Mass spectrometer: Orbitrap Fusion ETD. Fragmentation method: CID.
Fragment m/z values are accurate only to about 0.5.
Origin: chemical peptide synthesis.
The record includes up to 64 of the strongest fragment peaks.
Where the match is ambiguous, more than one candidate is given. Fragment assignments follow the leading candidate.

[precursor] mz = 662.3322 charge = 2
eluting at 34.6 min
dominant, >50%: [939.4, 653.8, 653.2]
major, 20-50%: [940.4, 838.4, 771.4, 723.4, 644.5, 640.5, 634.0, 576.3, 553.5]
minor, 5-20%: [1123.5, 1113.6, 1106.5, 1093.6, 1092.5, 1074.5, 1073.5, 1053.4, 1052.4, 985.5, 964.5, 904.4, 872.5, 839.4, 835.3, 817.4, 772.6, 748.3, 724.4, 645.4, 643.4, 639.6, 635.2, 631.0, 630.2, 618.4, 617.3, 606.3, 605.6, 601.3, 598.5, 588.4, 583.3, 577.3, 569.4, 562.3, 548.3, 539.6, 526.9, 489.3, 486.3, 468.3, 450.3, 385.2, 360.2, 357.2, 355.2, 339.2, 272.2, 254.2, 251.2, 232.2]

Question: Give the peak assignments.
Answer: 232.2: y2 | 360.2: y4 | 489.3: y5 | 576.3: y6 | 723.4: y7 | 838.4: y8 | 939.4: y9 | 1052.4: y10 | 526.9: y10^2 | 1123.5: y11 | 562.3: y11^2 | 272.2: b3 | 385.2: b4 | 486.3: b5 | 601.3: b6 | 748.3: b7 | 835.3: b8 | 964.5: b9 | 1092.5: b11 | 1106.5: y11-NH3 | 254.2: b3-H2O | 468.3: b5-H2O | 583.3: b6-H2O | 817.4: b8-H2O | 357.2: a4 | 653.2: precursor-H2O^2 | 577.3: y6+i | 724.4: y7+i | 839.4: y8+i | 940.4: y9+i | 1053.4: y10+i | 1093.6: b11+i

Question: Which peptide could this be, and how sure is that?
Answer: ISALTDFSEGAGR
Confidence: 99%
Alternatives: none close

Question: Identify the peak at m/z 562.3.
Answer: m/z 562.3 is identified as y11^2, representing the last 11 residues (ALTDFSEGAGR), charge 2+.

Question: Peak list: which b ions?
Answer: b3, b4, b5, b6, b7, b8, b9 and b11.

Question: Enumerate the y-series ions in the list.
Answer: y2, y4, y5, y6, y7, y8, y9, y10 and y11.